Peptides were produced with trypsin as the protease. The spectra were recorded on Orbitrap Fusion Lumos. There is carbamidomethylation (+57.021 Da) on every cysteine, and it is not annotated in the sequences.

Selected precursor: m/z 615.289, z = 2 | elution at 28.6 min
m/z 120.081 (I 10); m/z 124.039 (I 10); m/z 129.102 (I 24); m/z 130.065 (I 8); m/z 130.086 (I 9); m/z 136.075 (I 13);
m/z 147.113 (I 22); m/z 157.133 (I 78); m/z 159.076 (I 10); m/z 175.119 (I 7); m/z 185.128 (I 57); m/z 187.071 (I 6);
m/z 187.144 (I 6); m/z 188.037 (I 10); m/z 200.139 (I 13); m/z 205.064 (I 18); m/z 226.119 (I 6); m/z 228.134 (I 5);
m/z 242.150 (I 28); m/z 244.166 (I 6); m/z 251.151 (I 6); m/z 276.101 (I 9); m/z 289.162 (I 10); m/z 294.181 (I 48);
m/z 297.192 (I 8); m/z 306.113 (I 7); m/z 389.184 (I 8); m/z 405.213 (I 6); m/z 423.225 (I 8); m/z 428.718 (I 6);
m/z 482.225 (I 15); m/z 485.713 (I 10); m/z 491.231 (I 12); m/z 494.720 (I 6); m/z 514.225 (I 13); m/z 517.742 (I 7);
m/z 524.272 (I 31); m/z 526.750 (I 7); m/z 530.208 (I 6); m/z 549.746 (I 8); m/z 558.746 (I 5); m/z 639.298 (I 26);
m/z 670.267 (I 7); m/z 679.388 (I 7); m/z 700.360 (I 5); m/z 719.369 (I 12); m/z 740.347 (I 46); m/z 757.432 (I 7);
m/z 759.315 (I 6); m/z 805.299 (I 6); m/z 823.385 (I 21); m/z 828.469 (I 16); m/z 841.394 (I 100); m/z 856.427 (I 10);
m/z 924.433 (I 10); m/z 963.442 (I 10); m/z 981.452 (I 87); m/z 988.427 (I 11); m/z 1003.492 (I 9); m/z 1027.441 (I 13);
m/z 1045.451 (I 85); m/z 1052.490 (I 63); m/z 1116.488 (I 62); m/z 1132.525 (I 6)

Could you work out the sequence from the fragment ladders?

Precursor record: m/z 615.289 | charge 2+ | neutral mass 1228.563 Da.

y series (read from the C-terminus; start 19.018, water plus a proton):
y1 147.113: +128.095 = K
y2 294.181: +147.068 = F
y3 423.225: +129.044 = E
y4 524.272: +101.047 = T
y5 639.298: +115.026 = D
y6 740.347: +101.049 = T
y7 841.394: +101.047 = T
y8 988.427: +147.033 = M(+15.99)
y9 1045.451: +57.024 = G
y10 1116.488: +71.037 = A
Last y -> MH+ (whole peptide): 113.08 = L/I

b series, N-terminal residue first, counted from a proton (1.007):
b2 185.128: +184.121 = tentatively A + L/I, order unknown
b3 242.150: +57.022 = G
b4 389.184: +147.034 = M(+15.99)

For the matched peptide, IAGM[+15.9949]TTDTEFK, the calculated mass is 1228.565 Da. Note that the steps do not separate L from I.

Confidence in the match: very high, 99%
Marked peaks:
m/z 841.39: y7
m/z 981.45: y9-CH4SO
m/z 1045.45: y9
m/z 157.13: a2
m/z 1052.49: y10-CH4SO
m/z 1116.49: y10
m/z 185.13: b2
m/z 294.18: y2
m/z 740.35: y6
m/z 524.27: y4
m/z 242.15: b3
m/z 639.30: y5
m/z 129.10: y1-H2O
m/z 147.11: y1
m/z 823.39: y7-H2O
m/z 205.06: GM[+15.9949] internal
m/z 514.23: y9-H2O²⁺
m/z 1027.44: y9-H2O
m/z 988.43: y8
m/z 120.08: imm F
m/z 924.43: y8-CH4SO
m/z 485.71: y8-H2O²⁺
m/z 130.09: y1-NH3
m/z 276.10: AGM[+15.9949] internal
m/z 389.18: b4
m/z 423.23: y3
m/z 549.75: y10-H2O²⁺
m/z 526.75: y10-CH4SO²⁺
m/z 306.11: GM[+15.9949]T internal
m/z 494.72: y8²⁺
m/z 405.21: y3-H2O
m/z 558.75: y10²⁺